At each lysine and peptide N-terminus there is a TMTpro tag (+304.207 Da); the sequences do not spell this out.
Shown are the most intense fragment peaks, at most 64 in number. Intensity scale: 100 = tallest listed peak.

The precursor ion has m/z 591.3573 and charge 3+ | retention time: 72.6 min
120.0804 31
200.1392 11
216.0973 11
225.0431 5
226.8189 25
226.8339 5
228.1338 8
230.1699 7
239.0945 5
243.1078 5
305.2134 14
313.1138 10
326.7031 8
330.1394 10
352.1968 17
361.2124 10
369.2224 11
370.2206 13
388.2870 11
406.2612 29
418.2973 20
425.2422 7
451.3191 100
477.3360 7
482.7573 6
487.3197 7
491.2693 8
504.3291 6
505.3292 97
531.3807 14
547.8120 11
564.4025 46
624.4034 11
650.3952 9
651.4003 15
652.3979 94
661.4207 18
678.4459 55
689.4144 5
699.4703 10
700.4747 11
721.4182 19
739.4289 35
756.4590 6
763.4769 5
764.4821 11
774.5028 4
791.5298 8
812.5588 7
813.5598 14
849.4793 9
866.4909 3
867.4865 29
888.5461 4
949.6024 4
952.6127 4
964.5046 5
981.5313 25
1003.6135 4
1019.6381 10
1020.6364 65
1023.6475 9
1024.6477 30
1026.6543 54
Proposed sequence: TVFSQNLNLK
Chance of being right: 0.99
PTMs: only the fixed ones
Theoretical neutral mass: 1771.0489 Da
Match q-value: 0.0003
Residues the ladder does not order: none
What each peak is:
y1 +K: 451.3191
y2 +L: 564.4025
y3 +N: 678.4459
y4 +L: 791.5298
b1 +T: 406.2612
b2 +V: 505.3292
b3 +F: 652.3979
b4 +S: 739.4289
b5 +Q: 867.4865
b6 +N: 981.5313
y3-17: 661.4207
y4-17: 774.5028
y5-17: 888.5461
b2-18: 487.3197
b4-18: 721.4182
b5-18: 849.4793
b6-17: 964.5046
a2: 477.3360
a3: 624.4034
internal NL-28: 200.1392
internal SQ: 216.0973
internal NL: 228.1338
internal QN: 243.1078
internal SQN: 330.1394
imm(F): 120.0804
whole tag: 305.2134
Looks chimeric with: ILPALPPR/2 at m/z 590.89, with y3 369.2224, b2 531.3807, y6 650.3952, b4 699.4703, y7 763.4769, b5 812.5588

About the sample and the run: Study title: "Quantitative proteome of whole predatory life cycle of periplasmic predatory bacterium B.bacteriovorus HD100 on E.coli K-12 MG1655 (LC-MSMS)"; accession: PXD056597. The origin of the sample is Bdellovibrio bacteriovorus HD100. Conditions of this sample: strain: HD100 and K-12 MG1655; material: cell pellet; genotype: wild type; medium: Ca/HEPES buffer. The peptides result from digestion with trypsin. The spectra were recorded on Orbitrap Fusion Lumos.